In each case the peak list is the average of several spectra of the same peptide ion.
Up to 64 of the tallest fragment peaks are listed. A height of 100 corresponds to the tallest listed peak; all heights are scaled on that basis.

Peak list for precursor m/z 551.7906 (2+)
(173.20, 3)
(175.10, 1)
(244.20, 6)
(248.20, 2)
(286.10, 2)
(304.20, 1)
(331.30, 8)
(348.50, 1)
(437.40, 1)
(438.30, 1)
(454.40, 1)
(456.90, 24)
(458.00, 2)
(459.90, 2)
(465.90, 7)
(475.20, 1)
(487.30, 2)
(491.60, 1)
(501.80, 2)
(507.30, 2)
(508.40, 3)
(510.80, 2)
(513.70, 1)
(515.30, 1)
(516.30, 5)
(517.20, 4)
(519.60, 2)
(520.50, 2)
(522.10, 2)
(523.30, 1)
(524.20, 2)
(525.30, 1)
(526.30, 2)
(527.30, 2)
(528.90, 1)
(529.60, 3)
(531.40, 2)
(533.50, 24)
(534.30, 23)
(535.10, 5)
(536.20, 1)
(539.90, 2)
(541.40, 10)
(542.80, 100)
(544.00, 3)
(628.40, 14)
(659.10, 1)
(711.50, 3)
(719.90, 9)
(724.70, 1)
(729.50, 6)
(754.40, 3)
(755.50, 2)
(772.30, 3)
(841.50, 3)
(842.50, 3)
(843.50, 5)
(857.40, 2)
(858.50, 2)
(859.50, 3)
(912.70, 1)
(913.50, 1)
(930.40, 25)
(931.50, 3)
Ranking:
1) TASNTSPLSPK, probability 99%
PTMs: none | Molecular formula: C46H79N13O18 | Protein match: Small ribosomal subunit protein uS5m (mrp5, Q10234) | Position in protein: 77-87 | Protein's organism: Schizosaccharomyces pombe | Residues the ladder does not order: T1-A2, P7-L8, P10-K11
Annotation: 173.20 b2, 244.20 y2, 331.30 y3, 456.90 y9-H2O²⁺, 465.90 y9²⁺, 541.40 y5, 542.80 p-H2O²⁺, 628.40 y6, 711.50 y7-H2O, 729.50 y7, 754.40 b8-H2O, 772.30 b8, 841.50 b9-H2O, 842.50 b9-NH3, 843.50 y8, 859.50 b9, 930.40 y9, 931.50 y9 isotope

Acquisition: Sample: Schizosaccharomyces pombe. Ions fragmented via CID. MS2 resolution: low (0.5 m/z tolerance).